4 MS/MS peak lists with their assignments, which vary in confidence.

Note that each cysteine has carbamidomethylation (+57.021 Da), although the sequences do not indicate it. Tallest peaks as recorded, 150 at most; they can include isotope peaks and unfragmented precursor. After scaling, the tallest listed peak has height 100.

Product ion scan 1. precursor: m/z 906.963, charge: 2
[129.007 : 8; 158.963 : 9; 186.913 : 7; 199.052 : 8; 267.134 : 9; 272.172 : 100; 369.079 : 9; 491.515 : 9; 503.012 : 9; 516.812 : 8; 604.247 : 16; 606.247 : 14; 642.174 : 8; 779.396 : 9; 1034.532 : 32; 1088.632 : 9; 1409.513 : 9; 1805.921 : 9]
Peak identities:
m/z 272.17: y2
m/z 1034.53: b9-H2O
Sequence: DVIVFLDSYGTM[Oxidation]LAPR
Confidence: 0.60
Other candidates: -

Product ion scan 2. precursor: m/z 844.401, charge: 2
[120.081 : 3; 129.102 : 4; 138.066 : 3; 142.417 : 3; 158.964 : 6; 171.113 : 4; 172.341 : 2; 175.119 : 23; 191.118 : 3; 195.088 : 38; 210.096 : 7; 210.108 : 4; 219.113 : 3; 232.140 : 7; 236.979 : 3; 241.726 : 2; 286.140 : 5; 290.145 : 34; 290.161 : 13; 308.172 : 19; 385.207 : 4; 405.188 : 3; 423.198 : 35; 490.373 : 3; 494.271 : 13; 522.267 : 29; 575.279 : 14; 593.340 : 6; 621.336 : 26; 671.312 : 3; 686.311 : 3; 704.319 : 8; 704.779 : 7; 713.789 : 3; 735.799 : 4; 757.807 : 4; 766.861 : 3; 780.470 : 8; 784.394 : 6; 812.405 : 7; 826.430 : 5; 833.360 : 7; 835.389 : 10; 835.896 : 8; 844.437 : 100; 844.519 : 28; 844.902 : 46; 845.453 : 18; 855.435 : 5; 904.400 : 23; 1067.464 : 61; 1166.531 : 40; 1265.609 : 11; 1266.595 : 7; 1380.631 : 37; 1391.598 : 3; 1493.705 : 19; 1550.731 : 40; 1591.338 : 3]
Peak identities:
m/z 1067.46: y9
m/z 1166.53: y10
m/z 1550.73: y14
m/z 195.09: b2
m/z 1380.63: y12
m/z 423.20: b4
m/z 290.15: y2
m/z 522.27: b5
m/z 621.34: b6
m/z 175.12: y1
m/z 904.40: y8
m/z 308.17: b3
m/z 1493.71: y13
m/z 575.28: y5
m/z 290.16: b3-H2O
m/z 494.27: a5
m/z 1265.61: y11
m/z 835.39: precursor-H2O^2
m/z 835.90: precursor-H2O^2 iso1
m/z 704.32: y6
m/z 833.36: y7
m/z 593.34: a6
m/z 784.39: b7
m/z 855.44: b8
m/z 286.14: internal-GID
m/z 385.21: internal-GIDV
m/z 171.11: internal-GI
m/z 405.19: b4-H2O
m/z 686.31: y6-H2O
m/z 766.86: y14-H2O^2
Sequence: HGIDVVYAEEGIDDR
Confidence: 0.99
Other candidates: -

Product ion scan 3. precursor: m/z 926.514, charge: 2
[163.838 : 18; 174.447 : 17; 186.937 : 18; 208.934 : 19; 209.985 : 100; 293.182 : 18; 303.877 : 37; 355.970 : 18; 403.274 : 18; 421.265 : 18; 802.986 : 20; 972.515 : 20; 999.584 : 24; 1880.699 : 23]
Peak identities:
m/z 999.58: y9
Sequence: GYLEVKYPEVVSLLSR
Confidence: 0.60
Other candidates: -

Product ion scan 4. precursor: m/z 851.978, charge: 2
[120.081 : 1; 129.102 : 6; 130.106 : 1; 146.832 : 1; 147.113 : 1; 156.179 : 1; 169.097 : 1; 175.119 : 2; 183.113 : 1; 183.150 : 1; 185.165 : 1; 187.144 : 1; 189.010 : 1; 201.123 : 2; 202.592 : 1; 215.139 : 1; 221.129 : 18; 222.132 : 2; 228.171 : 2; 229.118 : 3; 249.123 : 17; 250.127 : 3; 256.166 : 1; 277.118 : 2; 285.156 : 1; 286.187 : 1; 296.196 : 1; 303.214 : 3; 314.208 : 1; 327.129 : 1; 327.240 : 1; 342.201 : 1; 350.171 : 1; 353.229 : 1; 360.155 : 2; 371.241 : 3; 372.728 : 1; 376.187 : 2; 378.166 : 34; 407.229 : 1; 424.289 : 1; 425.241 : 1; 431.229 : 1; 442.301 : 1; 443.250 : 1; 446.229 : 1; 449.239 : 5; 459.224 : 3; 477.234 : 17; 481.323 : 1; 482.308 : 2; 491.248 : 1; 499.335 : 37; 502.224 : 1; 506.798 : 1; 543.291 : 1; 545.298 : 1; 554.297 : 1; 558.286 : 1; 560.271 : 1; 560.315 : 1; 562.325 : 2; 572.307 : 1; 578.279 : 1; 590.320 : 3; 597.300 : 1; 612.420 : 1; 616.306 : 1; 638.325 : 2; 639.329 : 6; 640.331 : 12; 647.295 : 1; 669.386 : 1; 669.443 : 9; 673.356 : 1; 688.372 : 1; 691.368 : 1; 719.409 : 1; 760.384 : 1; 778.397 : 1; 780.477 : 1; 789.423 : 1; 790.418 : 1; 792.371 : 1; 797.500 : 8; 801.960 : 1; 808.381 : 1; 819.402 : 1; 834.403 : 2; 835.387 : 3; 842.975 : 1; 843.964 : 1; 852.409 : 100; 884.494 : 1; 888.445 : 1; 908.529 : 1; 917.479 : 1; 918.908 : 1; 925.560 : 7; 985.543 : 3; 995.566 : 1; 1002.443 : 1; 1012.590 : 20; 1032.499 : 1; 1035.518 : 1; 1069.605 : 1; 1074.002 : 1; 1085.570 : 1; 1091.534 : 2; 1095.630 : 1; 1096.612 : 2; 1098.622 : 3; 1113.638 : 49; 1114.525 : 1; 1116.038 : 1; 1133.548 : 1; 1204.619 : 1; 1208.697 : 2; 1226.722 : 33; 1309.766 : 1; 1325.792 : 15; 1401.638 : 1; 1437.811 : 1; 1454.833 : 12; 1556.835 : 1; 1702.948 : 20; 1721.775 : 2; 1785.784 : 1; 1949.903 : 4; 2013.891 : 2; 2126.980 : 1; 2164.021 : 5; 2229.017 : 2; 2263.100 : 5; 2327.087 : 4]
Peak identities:
m/z 1113.64: y10
m/z 499.34: y4
m/z 378.17: b3
m/z 1226.72: y11
m/z 1702.95: precursor
m/z 1012.59: y9
m/z 221.13: a2
m/z 477.23: b4
m/z 249.12: b2
m/z 1325.79: y12
m/z 1454.83: y13
m/z 669.44: y6
m/z 797.50: y7
m/z 925.56: y8
m/z 129.10: y1-H2O
m/z 449.24: a4
m/z 303.21: y2
m/z 590.32: b5
m/z 229.12: internal-EV
m/z 459.22: b4-H2O
m/z 250.13: b2 iso1
m/z 376.19: internal-FEV
m/z 482.31: y4-NH3
m/z 1091.53: b10
m/z 562.33: a5
m/z 277.12: internal-FE
m/z 201.12: internal-EV-CO
m/z 1096.61: y10-NH3
m/z 360.16: b3-H2O
m/z 222.13: a2 iso1
m/z 572.31: b5-H2O
m/z 612.42: y5
m/z 353.23: internal-PVR
m/z 215.14: internal-IT
m/z 995.57: y9-NH3
m/z 314.21: internal-VIT
m/z 120.08: imm. F
m/z 691.37: b6
m/z 187.14: internal-IT-CO
m/z 296.20: internal-VIT-H2O
m/z 673.36: b6-H2O
m/z 908.53: y8-NH3
m/z 1095.63: y10-H2O
m/z 888.45: b8-H2O
m/z 1204.62: b11
m/z 443.25: internal-EVIT
m/z 506.80: y9^2
m/z 350.17: a3
m/z 147.11: y1
m/z 342.20: internal-EVI
m/z 1437.81: y13-NH3
m/z 130.11: y1-H2O iso1
m/z 778.40: b7
m/z 842.98: precursor-H2O^2
m/z 481.32: y4-H2O
m/z 719.41: y13-NH3^2
m/z 760.38: b7-H2O
m/z 1556.84: b14
m/z 780.48: y7-NH3
m/z 286.19: y2-NH3
Sequence: TFEVITSQQGIPVRK
Confidence: 0.99
Other candidates: -

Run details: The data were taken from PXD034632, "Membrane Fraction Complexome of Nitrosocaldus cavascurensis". The origin of the sample is Candidatus Nitrosocaldus cavascurensis. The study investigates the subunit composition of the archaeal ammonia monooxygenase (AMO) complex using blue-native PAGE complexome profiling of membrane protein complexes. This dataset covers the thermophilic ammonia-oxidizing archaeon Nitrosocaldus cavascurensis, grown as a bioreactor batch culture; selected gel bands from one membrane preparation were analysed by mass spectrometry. Protein cleavage by trypsin. The data come from Q Exactive HF. Fragments with a clear isotope pattern were recalculated as singly charged ions.